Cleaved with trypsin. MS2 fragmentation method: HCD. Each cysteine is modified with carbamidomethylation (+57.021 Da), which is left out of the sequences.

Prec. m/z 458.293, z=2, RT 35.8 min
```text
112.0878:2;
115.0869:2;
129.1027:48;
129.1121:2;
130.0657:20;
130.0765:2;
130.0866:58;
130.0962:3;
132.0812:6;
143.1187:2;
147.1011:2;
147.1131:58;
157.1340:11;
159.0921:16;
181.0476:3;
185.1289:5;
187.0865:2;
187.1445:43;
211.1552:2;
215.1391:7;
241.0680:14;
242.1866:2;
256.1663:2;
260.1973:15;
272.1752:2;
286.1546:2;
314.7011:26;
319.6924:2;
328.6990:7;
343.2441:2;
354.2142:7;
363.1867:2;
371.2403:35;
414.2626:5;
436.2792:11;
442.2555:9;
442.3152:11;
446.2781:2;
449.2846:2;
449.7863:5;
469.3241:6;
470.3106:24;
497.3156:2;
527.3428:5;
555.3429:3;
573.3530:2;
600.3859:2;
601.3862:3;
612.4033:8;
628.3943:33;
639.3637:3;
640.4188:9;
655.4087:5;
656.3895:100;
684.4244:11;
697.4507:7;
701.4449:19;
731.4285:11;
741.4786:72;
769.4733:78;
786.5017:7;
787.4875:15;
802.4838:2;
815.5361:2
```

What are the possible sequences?
TIRVWLK (strong)

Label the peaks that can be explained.
- 147.11: y1
- 260.20: y2
- 446.28: y3
- 701.44: y5
- 215.14: b2
- 371.24: b3
- 470.31: b4
- 656.39: b5
- 328.70: b5(2+)
- 769.47: b6
- 129.10: y1-H2O
- 130.09: y1-NH3
- 242.19: y2-H2O
- 684.42: y5-NH3
- 354.21: b3-NH3
- 639.36: b5-NH3
- 319.69: b5-H2O(2+)
- 187.14: a2
- 343.24: a3
- 442.32: a4
- 628.39: a5
- 741.48: a6
- 449.28: prec-H2O(2+)
- 286.15: internal-VW
- 442.26: internal-RVW
- 555.34: internal-IRVW
- 112.09: immonium R-NH3
- 129.11: immonium R
- 159.09: immonium W

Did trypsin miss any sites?
Yes, 1; the enzyme did not cut after R3.